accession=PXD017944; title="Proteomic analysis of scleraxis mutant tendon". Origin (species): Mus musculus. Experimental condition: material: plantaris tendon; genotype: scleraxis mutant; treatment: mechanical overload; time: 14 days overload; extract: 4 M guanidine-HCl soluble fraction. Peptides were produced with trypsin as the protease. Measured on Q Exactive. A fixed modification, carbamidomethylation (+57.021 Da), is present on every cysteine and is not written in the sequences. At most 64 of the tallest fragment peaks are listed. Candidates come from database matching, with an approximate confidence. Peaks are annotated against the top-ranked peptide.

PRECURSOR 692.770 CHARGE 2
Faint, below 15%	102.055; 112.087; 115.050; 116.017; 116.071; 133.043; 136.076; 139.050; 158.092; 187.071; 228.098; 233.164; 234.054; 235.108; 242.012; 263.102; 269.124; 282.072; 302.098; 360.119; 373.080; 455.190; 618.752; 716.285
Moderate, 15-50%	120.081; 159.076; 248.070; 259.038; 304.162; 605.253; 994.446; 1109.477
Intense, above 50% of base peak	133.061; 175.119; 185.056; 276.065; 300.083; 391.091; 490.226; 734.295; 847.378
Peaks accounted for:
| m/z | ion |
|---|---|
| 175.119 | y1 |
| 304.162 | y2 |
| 490.226 | y4 |
| 605.253 | y5 |
| 734.295 | y6 |
| 847.378 | y7 |
| 994.446 | y8 |
| 1109.477 | y9 |
| 276.065 | b2 |
| 391.091 | b3 |
| 158.092 | y1-NH3 |
| 716.285 | y6-H2O |
| 373.080 | b3-H2O |
| 248.070 | a2 |
| 159.076 | int GE-CO |
| 187.071 | int GE |
| 235.108 | int DF-CO |
| 263.102 | int DF |
| 302.098 | int EDG |
| 102.055 | imm. E |
| 112.087 | imm. R-NH3 |
| 120.081 | imm. F |
| 133.043 | imm. C(cam) |
Proposed peptide: DCDFLEDGEER, 99%
Chemical formula: C55H81N15O25S | Intensity explained: 65% | Bonds covered: 8 of 10 | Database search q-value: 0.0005 | Source protein: Neutrophilic granule protein (Ngp, O08692) | Residues: 86-96 | Organism: Mus musculus | Precursor neutral mass: 1383.525 Da